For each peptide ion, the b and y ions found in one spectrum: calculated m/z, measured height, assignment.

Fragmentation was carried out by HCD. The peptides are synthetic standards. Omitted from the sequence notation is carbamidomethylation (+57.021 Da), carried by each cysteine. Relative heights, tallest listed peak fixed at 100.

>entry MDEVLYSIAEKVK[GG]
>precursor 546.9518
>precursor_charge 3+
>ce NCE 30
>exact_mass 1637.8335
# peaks
247.0747: 18 b2
261.1557: 13 y1
344.7030: 7 y5^2
360.2242: 15 y2
376.1173: 23 b3
401.2451: 4 y6^2
475.1857: 19 b4
488.3191: 17 y3
526.2928: 2 y8^2
588.2698: 16 b5
617.3617: 34 y4
632.3690: 3 y10^2
688.3988: 100 y5
751.3331: 7 b6
801.4828: 18 y6
838.3651: 10 b7
888.5149: 25 y7
1051.5782: 10 y8
1164.6624: 2 y9

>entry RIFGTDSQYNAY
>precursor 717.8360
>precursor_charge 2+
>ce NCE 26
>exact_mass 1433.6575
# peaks
182.0812: 19 y1
253.1183: 21 y2
270.1924: 9 b2
367.1612: 6 y3
389.1981: 3 b7^2
417.2609: 11 b3
453.2274: 6 b8^2
474.2823: 3 b4
530.2245: 4 y4
534.7591: 15 b9^2
575.3300: 9 b5
591.7805: 16 b10^2
627.2991: 100 b11^2
690.3569: 21 b6
777.3890: 13 b7
905.4476: 85 b8
1068.5109: 41 b9
1182.5538: 30 b10
1253.5909: 11 b11

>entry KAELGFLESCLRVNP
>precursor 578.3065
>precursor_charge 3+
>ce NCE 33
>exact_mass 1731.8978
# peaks
116.0706: 100 y1
200.1394: 4 b2
230.1135: 3 y2
329.1819: 9 y3
442.2660: 5 b4
485.2831: 16 y4
499.2875: 12 b5
598.3671: 19 y5
646.3559: 64 b6
702.8688: 18 y12^2
758.3978: 21 y6
759.4399: 33 b7
809.4245: 24 b14^2
845.4298: 48 y7
888.4825: 11 b8
974.4724: 16 y8